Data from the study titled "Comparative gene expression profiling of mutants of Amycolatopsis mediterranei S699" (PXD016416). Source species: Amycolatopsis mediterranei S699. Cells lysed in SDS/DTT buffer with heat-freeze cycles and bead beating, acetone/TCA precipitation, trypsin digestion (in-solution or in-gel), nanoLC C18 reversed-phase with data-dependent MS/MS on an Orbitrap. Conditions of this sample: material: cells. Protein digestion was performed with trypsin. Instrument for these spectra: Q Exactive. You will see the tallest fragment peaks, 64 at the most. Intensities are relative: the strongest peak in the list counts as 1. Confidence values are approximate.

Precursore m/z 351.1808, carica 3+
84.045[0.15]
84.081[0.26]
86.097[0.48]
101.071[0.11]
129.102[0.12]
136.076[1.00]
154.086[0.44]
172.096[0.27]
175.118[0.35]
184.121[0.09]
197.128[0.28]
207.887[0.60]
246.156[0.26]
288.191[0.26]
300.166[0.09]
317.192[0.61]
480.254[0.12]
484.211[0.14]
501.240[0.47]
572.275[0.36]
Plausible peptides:
* QRTDAYAAR (0.99)
PTMs: none
Calculated mass: 1050.5207 Da
Intensity explained: 57%
Backbone bonds with an ion: 5 of 8
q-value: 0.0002
Source protein: Acetyl-CoA acetyltransferase (RAM_13370, A0A9R0NV10)
Neutral mass: 1050.521 Da
Residues whose order the peaks leave open: Q1-D4
Assignments: y1 at 175.118; y2 at 246.156; y3 at 317.192; y4 at 480.254; b4 at 501.240; b5 at 572.275; y3-NH3 at 300.166; b4-NH3 at 484.211; a1 at 101.071; imm Q-NH3 at 84.045; imm Y at 136.076